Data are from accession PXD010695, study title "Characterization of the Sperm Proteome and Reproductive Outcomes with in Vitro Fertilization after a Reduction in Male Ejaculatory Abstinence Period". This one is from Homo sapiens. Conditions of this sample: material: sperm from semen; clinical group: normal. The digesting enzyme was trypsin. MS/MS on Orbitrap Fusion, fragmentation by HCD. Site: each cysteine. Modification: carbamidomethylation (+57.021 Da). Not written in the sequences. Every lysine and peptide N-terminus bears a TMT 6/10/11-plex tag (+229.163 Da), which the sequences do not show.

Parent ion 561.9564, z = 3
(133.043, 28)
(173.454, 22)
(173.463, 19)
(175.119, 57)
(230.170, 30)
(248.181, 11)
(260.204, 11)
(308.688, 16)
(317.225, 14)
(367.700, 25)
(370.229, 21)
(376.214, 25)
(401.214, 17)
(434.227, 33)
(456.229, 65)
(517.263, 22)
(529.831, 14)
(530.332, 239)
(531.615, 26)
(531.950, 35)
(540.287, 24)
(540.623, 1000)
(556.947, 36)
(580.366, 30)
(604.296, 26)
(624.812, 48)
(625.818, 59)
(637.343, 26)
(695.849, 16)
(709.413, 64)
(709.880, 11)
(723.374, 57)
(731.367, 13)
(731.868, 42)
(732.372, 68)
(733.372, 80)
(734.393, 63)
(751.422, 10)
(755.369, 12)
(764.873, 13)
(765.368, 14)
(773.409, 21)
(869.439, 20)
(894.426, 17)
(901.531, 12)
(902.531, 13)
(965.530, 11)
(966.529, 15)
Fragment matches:
133.04 → imm C(cam)
175.12 → y1
230.17 → cleaved tag
367.70 → y6-NH3++
370.23 → b2-CH4SO
376.21 → y6++
401.21 → y3
434.23 → b2
456.23 → y7++
540.29 → y4-NH3
540.62 → p-CH4SO+++
580.37 → b4-CH4SO
625.82 → y10++
637.34 → y5-NH3
709.41 → b5-CH4SO
734.39 → y6-NH3
751.42 → y6
755.37 → b11++
773.41 → b5
869.44 → b6-CH4SO
894.43 → y7-NH3
Best match: GM(+15.99)PLECPPRPER
Certainty: 0.90
Not ruled out: nothing close
Chemical formula: C68[13C]4H119N20[15N]O21S2 | Mass error: +2.3 ppm | Share of listed intensity explained: 65% | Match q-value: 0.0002 | Protein: Sperm microtubule inner protein 6 (SPMIP6, Q8NCR6) | Taxon: Homo sapiens | Order not fixed by the main ion series: G1-M2, P3-E5, P7-R9, P10-E11